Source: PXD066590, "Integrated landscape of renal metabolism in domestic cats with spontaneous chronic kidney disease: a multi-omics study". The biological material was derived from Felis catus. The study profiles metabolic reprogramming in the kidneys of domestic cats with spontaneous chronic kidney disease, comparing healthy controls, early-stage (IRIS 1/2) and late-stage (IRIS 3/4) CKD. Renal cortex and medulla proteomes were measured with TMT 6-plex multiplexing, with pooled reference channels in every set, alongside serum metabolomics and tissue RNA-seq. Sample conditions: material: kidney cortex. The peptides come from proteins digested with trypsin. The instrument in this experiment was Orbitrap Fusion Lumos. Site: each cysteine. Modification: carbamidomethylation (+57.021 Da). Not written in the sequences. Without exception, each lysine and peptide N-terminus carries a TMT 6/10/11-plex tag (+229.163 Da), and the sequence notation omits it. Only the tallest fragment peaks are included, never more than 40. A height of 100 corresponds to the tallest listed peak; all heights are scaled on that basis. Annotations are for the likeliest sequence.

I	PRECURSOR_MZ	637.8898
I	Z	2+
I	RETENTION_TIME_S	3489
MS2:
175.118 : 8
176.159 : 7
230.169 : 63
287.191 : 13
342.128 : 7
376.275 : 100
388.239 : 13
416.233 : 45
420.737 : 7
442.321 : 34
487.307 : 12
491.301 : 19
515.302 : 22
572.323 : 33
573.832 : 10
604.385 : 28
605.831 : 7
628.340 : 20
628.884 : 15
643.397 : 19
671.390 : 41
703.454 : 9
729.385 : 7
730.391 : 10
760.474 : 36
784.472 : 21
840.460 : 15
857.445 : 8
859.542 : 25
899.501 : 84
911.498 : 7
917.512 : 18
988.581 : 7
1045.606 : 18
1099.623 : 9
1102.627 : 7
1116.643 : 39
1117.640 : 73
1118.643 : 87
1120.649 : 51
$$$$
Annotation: 376.275 is y1, 899.501 is b7, 230.169 is cleaved tag, 416.233 is b2, 671.390 is b5, 760.474 is y5, 572.323 is b4, 604.385 is y3, 859.542 is y6, 515.302 is b3, 784.472 is b6, 491.301 is y2, 643.397 is a5, 628.884 is precursor-H2O²⁺, 287.191 is b1, 388.239 is a2, 487.307 is a3, 703.454 is y4, 988.581 is y7
Sequence: GEVGVLDK (0.99)
Modifications: only the fixed ones
Monoisotopic mass: 1273.7647 Da
Explained intensity: 58%
Stretches of unproven order: none